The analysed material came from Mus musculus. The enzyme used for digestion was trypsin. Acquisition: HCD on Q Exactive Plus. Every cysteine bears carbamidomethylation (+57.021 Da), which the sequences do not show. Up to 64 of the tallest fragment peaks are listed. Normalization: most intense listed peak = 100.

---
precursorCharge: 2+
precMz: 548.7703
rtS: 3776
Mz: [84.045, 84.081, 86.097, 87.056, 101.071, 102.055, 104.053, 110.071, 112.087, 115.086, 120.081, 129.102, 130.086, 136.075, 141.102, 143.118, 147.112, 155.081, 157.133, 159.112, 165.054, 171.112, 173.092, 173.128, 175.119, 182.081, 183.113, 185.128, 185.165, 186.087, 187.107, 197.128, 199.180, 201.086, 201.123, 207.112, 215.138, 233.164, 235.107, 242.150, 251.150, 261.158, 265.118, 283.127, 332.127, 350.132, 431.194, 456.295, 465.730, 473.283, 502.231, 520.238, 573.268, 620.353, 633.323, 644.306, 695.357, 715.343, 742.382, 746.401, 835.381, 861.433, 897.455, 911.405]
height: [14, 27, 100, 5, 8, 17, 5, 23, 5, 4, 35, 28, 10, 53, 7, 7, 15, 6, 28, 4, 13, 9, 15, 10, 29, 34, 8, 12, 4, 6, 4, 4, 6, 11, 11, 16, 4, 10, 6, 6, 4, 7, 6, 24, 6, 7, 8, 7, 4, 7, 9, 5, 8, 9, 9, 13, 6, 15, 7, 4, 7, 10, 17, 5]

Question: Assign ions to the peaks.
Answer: y1 +Y (182.081), y2 +T (283.127), b5 (502.231), b6 +A (573.268), b7 +A (644.306), b8 +A (715.343), y2-H2O (265.118), b10-H2O (897.455), a2 (141.102), int VAA (242.150), int PSM(ox) (332.127), int PSM(ox)V (431.194), Imm-M (104.053), Imm-Y (136.075)

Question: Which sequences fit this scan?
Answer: APSM(ox)VAAAVTY (prob. 99%)

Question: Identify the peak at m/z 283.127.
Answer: Peak m/z 283.127 -> y2: the last 2 residues (TY), charge 1+.

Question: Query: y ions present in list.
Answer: y1 and y2.

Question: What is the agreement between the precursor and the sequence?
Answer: m/z calculated: 548.7708. Resulting error: -0.9 ppm.

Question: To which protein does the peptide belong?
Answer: ATP synthase F(0) complex subunit g, mitochondrial (Atp5mg, Q9CPQ8), residues 12 to 22.